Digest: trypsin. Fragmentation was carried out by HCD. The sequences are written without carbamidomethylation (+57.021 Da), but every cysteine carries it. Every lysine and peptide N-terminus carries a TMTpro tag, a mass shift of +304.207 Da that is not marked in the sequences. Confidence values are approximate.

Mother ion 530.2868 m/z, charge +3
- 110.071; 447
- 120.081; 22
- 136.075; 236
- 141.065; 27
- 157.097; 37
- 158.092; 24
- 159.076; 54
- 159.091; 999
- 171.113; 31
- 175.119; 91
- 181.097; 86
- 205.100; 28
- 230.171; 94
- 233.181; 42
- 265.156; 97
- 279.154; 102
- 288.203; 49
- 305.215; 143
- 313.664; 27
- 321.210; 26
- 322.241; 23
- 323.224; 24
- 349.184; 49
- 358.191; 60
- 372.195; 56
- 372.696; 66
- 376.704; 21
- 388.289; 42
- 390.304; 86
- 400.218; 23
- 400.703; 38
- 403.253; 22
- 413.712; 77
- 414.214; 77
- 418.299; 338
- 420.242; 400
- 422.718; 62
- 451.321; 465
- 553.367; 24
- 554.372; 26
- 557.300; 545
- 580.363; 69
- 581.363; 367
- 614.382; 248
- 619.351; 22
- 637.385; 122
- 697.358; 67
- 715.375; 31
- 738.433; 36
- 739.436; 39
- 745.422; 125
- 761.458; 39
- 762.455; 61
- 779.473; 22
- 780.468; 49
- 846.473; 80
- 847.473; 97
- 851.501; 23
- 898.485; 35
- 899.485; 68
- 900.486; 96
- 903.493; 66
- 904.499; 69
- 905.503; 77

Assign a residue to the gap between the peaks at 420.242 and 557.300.
The two peaks differ by 137.058; this matches histidine (H), residue mass 137.059.

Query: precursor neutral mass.
Mass (neutral) 1587.839 Da, computed as (m/z − 1.00728) × 3.

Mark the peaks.
| m/z | ion |
|---|---|
| 110.071 | imm(H) |
| 136.075 | imm(Y) |
| 159.091 | imm(W) |
| 279.154 | b2^2+ |
| 305.215 | tag ion |
| 372.195 | b3^2+ |
| 413.712 | b4-H2O^2+ |
| 414.214 | b4-H2O^2+ isotope |
| 420.242 | b1 |
| 422.718 | b4^2+ |
| 451.321 | y1 |
| 557.300 | b2 |
| 614.382 | y2 |
| 745.422 | y3 |
| 846.473 | y4 |

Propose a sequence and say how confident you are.
DHWTMYK (prob. 0.99)

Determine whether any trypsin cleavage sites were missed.
No.

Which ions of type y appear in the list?
y1, y2, y3 and y4.

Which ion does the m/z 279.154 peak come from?
The ion b2^2+ accounts for m/z 279.154: the first 2 residues (DH), charge 2+.